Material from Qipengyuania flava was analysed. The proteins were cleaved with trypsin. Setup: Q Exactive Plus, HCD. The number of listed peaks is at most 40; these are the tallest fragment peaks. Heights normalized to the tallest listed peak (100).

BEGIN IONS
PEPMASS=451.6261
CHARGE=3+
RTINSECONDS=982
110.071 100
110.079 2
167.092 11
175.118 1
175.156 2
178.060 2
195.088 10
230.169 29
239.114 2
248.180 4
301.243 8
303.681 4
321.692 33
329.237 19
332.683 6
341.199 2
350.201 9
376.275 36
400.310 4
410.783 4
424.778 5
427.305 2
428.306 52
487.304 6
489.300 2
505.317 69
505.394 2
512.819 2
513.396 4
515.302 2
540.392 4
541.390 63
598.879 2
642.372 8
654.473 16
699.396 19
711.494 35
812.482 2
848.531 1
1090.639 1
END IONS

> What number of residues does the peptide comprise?
8 residues in total.

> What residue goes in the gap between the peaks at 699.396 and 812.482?
The observed gap, 113.086, agrees with the residue mass of leucine or isoleucine (L/I), 113.084.

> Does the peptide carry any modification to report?
Yes. What should be reported: a TMT 6/10/11-plex tag on the N-terminus and a TMT 6/10/11-plex tag on K8.

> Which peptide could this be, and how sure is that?
(+229.16)-VVLIGHEK(+229.16)
Confidence in the match: 0.99
Runners-up: none found

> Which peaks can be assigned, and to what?
110.071 immonium H, 505.317 y2, 541.390 b3, 428.306 b2, 376.275 y1, 711.494 b5, 321.692 y3^2, 230.169 cleaved tag, 329.237 b1, 699.396 y4, 654.473 b4, 167.092 internal-GH-CO, 195.088 internal-GH, 350.201 y4^2, 301.243 a1, 642.372 y3, 487.304 y2-H2O, 424.778 b6^2, 513.396 a3, 400.310 a2, 489.300 b7^2, 512.819 y7^2, 341.199 y4-H2O^2, 812.482 y5

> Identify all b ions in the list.
b1, b2, b3, b4, b5, b6 and b7.

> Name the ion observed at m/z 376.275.
m/z 376.275 corresponds to y1, i.e. the last residue (K), charge 1+.

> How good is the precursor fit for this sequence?
theoretical_mz=451.6270; error=-2.1 ppm.